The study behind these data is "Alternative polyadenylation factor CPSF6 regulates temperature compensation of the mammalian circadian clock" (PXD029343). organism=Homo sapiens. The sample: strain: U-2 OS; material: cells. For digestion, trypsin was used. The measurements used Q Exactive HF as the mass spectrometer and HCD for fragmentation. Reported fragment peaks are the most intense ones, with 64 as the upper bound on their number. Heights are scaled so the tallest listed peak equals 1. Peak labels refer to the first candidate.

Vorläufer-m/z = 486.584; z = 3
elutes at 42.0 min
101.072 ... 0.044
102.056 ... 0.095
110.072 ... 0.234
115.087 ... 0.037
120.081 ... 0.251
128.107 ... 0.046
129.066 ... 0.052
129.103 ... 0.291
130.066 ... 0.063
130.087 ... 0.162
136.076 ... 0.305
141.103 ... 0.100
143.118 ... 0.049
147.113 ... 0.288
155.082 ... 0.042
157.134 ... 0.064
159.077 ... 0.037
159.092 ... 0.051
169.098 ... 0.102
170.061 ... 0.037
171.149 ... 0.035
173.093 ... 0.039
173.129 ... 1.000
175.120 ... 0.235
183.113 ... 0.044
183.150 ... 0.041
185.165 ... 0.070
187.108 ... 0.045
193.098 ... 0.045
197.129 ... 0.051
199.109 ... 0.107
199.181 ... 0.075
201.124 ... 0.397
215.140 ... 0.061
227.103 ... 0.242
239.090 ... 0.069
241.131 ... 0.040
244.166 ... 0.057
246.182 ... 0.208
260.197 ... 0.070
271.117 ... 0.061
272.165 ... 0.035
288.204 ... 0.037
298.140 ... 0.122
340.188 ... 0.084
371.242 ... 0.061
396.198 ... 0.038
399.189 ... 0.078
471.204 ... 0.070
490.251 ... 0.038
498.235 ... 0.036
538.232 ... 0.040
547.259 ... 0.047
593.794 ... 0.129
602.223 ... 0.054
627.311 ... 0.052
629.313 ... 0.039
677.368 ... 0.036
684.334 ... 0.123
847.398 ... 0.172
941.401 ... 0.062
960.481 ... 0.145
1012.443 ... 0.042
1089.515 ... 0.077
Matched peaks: 147.113 (y(1) +K), 246.182 (y(2) +V), 490.251 (y(4) +ED), 627.311 (y(5) +H), 684.334 (y(6) +G), 847.398 (y(7) +Y), 960.481 (y(8) +I), 1089.515 (y(9) +E), 593.794 (y(10)++ +P), 396.198 (y(10)+++), 629.313 (y(11)++ +A), 201.124 (b(2) +SI), 129.103 (y(1)-H2O), 130.087 (y(1)-NH3), 183.113 (b(2)-H2O), 173.129 (a(2)), 244.166 (a(3)), 141.103 (int. AP-CO), 169.098 (int. AP), 199.109 (int. PE-CO), 227.103 (int. PE), 298.140 (int. APE), 340.188 (int. PEI), 102.056 (Imm-E), 110.072 (Imm-H), 136.076 (Imm-Y)
Call: SIAPEIYGHEDVK
Confidence: 0.99
PTMs: none | Intensity explained: 67% | Bonds covered: 10 of 12 | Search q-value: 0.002 | Taxon: Homo sapiens | Observed mass: 1456.730 Da | Termini: one end was not made by the enzyme | Residues the ladder does not order: S1-I2, E10-D11